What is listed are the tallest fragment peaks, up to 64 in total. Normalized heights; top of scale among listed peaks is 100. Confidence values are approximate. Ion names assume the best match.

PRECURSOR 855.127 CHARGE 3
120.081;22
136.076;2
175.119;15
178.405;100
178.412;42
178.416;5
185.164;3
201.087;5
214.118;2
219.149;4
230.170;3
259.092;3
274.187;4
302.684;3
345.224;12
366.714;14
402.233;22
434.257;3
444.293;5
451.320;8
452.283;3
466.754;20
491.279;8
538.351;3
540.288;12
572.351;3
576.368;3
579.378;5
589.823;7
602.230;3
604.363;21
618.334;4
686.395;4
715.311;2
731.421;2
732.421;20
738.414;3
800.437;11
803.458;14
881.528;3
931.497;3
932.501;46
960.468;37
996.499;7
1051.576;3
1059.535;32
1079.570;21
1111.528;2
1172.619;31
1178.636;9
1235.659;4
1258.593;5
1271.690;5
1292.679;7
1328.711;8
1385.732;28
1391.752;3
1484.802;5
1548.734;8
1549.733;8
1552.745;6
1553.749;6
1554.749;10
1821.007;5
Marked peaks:
120.081: imm(F)
175.119: y1
201.087: AE internal
214.118: VGG internal
274.187: y2
345.224: y3
434.257: b1
444.293: y4
491.279: b2
572.351: y5
576.368: a3
604.363: b3
686.395: y6
732.421: b4
800.437: y7
803.458: b5
932.501: b6
960.468: y8
1051.576: a7
1059.535: y9
1079.570: b7
1172.619: y10
1178.636: b8
1235.659: b9
1271.690: y11
1292.679: b10
1328.711: y12
1385.732: y13
1391.752: b11
1484.802: y14
Interpretation: (+304.21)-EGIQAEFVGGVLVC(+57.02)NNQVAVR (confidence 99%)
Modified residues: a TMTpro tag on the N-terminus and carbamidomethylation on C14
Intensity explained: 54%
Bonds covered: 20 of 20
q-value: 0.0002
From protein: Cleavage and polyadenylation specificity factor subunit 2 (CPSF2, Q9P2I0)
Stretches of unproven order: none
Likely interfering peptide: (+304.21)-FFDEESYSLLR (2+), giving y6 738.414, y8 996.499, y9 1111.528, y10 1258.593

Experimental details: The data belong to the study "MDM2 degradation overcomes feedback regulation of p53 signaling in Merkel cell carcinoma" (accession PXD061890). Organism of origin: Homo sapiens. Digest: trypsin. These are HCD spectra acquired on Orbitrap Fusion Lumos.